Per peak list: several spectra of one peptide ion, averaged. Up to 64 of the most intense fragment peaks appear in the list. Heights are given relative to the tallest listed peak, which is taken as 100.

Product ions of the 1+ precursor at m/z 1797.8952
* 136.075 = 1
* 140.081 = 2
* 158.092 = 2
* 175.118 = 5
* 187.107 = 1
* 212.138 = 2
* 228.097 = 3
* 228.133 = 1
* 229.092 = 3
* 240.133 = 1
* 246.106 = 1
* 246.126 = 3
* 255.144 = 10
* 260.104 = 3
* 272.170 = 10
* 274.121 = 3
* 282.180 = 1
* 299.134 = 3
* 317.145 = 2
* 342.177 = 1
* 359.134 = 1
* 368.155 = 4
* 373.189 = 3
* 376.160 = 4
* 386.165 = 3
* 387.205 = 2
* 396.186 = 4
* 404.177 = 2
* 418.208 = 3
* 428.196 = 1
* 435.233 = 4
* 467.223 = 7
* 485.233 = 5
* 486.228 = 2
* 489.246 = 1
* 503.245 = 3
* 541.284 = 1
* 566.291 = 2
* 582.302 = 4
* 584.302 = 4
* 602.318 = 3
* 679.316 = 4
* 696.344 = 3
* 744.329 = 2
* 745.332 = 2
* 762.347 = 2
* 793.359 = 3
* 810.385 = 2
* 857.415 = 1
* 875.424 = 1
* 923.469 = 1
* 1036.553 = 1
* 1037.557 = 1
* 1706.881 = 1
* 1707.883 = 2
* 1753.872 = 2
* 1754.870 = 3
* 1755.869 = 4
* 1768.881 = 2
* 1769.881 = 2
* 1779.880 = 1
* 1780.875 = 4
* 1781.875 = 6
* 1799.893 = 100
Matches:
1. SGTASVVC[Carbamidomethyl]LLNNFYPR: 0.99
Modifications: carbamidomethylation on C8; Calculated monoisotopic mass: 1796.8880 Da
Interpreted peaks: y(1)+ = 175.118, y(2)+ = 272.170, y(3)+ = 435.233, y(4)+ = 582.302, y(5)+ = 696.344, y(6)+ = 810.385, y(7)+ = 923.469, y(8)+ = 1036.553, b(3)+ = 246.106, b(4)+ = 317.145, b(5)+ = 404.177, b(6)+ = 503.245, b(8)+ = 762.347, b(9)+ = 875.424, b(8)-H2O+ = 744.329, b(9)-H2O+ = 857.415, precursor-H2O+ = 1779.880, precursor-NH3+ = 1780.875, Imm-Y = 136.075, y(8)+ isotope = 1037.557, precursor-NH3+ isotope = 1781.875

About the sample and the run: The spectra were recorded with HCD fragmentation.